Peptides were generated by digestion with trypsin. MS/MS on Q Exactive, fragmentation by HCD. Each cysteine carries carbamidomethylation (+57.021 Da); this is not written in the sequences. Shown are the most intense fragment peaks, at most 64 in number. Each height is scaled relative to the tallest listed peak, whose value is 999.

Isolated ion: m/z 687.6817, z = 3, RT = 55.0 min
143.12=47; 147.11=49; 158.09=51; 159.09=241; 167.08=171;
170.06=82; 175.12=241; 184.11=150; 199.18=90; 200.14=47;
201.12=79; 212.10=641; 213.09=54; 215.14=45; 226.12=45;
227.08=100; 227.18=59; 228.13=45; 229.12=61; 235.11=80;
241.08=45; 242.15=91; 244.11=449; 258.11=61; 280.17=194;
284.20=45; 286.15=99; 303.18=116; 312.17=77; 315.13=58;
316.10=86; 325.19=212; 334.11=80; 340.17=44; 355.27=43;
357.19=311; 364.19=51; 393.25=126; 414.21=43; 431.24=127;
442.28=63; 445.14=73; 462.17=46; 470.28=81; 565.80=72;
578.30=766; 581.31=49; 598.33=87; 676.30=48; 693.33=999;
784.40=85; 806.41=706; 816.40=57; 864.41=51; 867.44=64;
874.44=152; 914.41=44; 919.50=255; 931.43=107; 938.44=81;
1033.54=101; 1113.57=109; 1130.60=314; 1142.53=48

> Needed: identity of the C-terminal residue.
Arginine (R)

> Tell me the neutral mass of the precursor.
2060.023 Da, where the mass equals 3 times (m/z − 1.00728).

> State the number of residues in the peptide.
It contains 17 residues.

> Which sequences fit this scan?
WGLLQEGM[Oxidation]PNLLDFQQR
Chance of being right: 0.99

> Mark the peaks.
y1 175.12; y2 303.18; y3 431.24; y4 578.30; y5 693.33; y6 806.41; y7 919.50; y8 1033.54; y9 1130.60; y9²⁺ 565.80; b2 244.11; b3 357.19; b4 470.28; b5 598.33; b7 784.40; b8 931.43; b10 1142.53; y1-NH3 158.09; y2-NH3 286.15; y3-NH3 414.21; y5-NH3 676.30; y9-NH3 1113.57; b5-NH3 581.31; b8-CH4SO 867.44; b8-NH3 914.41; a4 442.28; int(PN-CO) 184.11; int(LL-CO) 199.18; int(NL-CO) 200.14; int(LD-CO) 201.12; int(PN) 212.10; int(LL) 227.18; int(NL) 228.13; int(LD) 229.12; int(LQ) 242.15; int(QE) 258.11; int(GLL) 284.20; int(QEG) 315.13; int(EGM[Oxidation]-H2O) 316.10; int(PNL) 325.19; int(EGM[Oxidation]) 334.11; int(QEGM[Oxidation]) 462.17; Imm-W 159.09

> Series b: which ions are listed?
b2, b3, b4, b5, b7, b8 and b10.